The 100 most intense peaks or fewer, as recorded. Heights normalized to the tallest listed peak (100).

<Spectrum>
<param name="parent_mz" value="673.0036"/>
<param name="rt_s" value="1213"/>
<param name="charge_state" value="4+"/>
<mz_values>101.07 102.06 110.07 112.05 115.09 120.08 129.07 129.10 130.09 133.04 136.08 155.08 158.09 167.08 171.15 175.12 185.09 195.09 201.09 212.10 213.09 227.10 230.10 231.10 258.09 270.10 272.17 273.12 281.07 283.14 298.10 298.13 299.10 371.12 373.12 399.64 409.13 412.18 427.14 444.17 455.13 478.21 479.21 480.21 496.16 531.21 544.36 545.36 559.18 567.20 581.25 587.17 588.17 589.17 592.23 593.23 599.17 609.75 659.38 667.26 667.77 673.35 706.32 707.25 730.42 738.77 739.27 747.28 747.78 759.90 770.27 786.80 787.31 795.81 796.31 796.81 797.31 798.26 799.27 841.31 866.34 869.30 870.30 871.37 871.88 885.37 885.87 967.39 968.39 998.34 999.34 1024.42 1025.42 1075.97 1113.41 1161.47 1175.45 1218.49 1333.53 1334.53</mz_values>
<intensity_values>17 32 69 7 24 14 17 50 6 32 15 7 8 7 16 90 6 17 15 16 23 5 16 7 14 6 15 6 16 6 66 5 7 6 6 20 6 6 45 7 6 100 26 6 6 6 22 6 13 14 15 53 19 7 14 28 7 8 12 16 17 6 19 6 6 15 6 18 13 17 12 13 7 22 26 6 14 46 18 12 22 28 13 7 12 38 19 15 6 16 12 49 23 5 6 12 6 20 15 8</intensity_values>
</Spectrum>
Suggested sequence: C[+57.0215]HEC[+57.0215]PGGAETPC[+57.0215]N[+0.9840]GHGTC[+57.0215]LDGMDR - 99%
PTMs: carbamidomethylation on C1, carbamidomethylation on C4, carbamidomethylation on C12, deamidation on N13 and carbamidomethylation on C18
Theoretical neutral mass: 2687.9880 Da
Mass error: -1.0 ppm
Explained intensity: 75%
Protein: Stabilin-1 (STAB1, Q9NY15)
Measured neutral mass: 2687.985 Da
Order not shown by the fragments: C1-H2, P5-G6, G21-D23
Ions assigned: internal-GA-28 at 101.07, immonium E at 102.06, immonium H at 110.07, internal-GA at 129.07, a1 at 133.04, internal-PG at 155.08, y1-17 at 158.09, y1 at 175.12, internal-GH at 195.09, internal-AE at 201.09, internal-PGG at 212.10, internal-ET-18 at 213.09, internal-C[+57.0215]P-28 at 230.10, internal-ET at 231.10, internal-C[+57.0215]P at 258.09, a2 at 270.10, y2-17 at 273.12, internal-PGGA at 283.14, b2 at 298.10, b2 isotope at 299.10, b6^2+ at 371.12, internal-PC[+57.0215]N[+0.9840] at 373.12, b7^2+ at 399.64, b3-18 at 409.13, internal-PGGAE at 412.18, b3 at 427.14, y4 at 478.21, y4 isotope at 479.21, y4 2nd isotope at 480.21, internal-PC[+57.0215]N[+0.9840]GH at 567.20, y10^2+ at 581.25, b4 at 587.17, b4 isotope at 588.17, b4 2nd isotope at 589.17, y5 at 593.23, y11^2+ at 609.75, y12^2+ at 667.26, y12^2+ isotope at 667.77, y6 at 706.32, y13-17^2+ at 738.77, y13-17^2+ isotope at 739.27, y13^2+ at 747.28, a7 at 770.27, y14-18^2+ at 786.80, y14^2+ at 795.81, y14^2+ isotope at 796.31, y14^2+ 2nd isotope at 796.81, b7 at 798.26, b7 isotope at 799.27, a8 at 841.31, y7 at 866.34, b8 at 869.30, b8 isotope at 870.30, y8 at 967.39, y8 isotope at 968.39, b9 at 998.34, b9 isotope at 999.34, y9 at 1024.42, y9 isotope at 1025.42, y10 at 1161.47, y11 at 1218.49, y12 at 1333.53, y12 isotope at 1334.53

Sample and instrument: Taxon: Homo sapiens. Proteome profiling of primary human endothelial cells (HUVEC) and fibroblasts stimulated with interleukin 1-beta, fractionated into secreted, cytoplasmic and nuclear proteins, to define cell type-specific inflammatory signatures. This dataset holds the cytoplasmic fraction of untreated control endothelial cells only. Experimental condition: strain: HUVEC (primary human umbilical vein endothelial cells); material: endothelial cells; extract: cytoplasmic protein fraction; treatment: untreated control; method: Q Exactive, data-dependent acquisition, label-free. The digesting enzyme was trypsin. The fragmentation method was HCD.